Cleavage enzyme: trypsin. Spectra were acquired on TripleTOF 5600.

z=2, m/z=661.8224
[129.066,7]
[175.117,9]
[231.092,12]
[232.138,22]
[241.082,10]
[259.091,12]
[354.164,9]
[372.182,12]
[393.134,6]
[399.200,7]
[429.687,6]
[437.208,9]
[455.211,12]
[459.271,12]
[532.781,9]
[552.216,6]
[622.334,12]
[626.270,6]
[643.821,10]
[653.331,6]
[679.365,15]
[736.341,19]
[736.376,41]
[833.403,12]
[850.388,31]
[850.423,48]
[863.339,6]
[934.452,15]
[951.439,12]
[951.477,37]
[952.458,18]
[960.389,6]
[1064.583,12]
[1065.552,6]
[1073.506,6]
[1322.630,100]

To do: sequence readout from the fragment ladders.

The 2+ precursor at m/z 661.8224 corresponds to a neutral mass of 1321.630 Da.

From a start of water plus a proton (19.018), the y ions read from the C-terminal end:
y1 175.117: +156.099 = R
y2 232.138: +57.021 = G
y4 459.271: +227.133 = maybe A + R, or L/I + N, or Q + V; order not shown
y5 622.334: +163.063 = Y
y6 679.365: +57.031 = G
y7 736.376: +57.011 = G
y8 850.423: +114.047 = N
y9 951.477: +101.054 = T
Final y -> MH+: 371.16 = a stretch that the mass alone does not identify

b series, reading in from the N-terminus, initial value a proton (1.007):
b2 259.091: +258.084 = perhaps E + E
b3 372.182: +113.091 = L/I

So far the sequence reads [258.084]LTNGGY[227.133]GR, with masses in place of the unread parts. Each L may be isoleucine.

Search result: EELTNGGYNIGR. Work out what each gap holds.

258.084: EE, 258.085 by calculation
227.133: NI, 227.127 by calculation
Total: 1321.626 Da calculated, 1321.630 Da from the precursor.

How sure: 0.99
Fragment ions:
* 850.423 = y8
* 736.376 = y7
* 951.477 = y9
* 232.138 = y2
* 679.365 = y6
* 934.452 = y9-NH3
* 622.334 = y5
* 259.091 = b2
* 372.182 = b3
* 455.211 = b4-H2O
* 459.271 = y4
* 833.403 = y8-NH3
* 241.082 = b2-H2O
* 175.117 = y1
* 354.164 = b3-H2O
* 532.781 = y10^2+
* 626.270 = b6-H2O
* 960.389 = b9-H2O
* 1073.506 = b10-H2O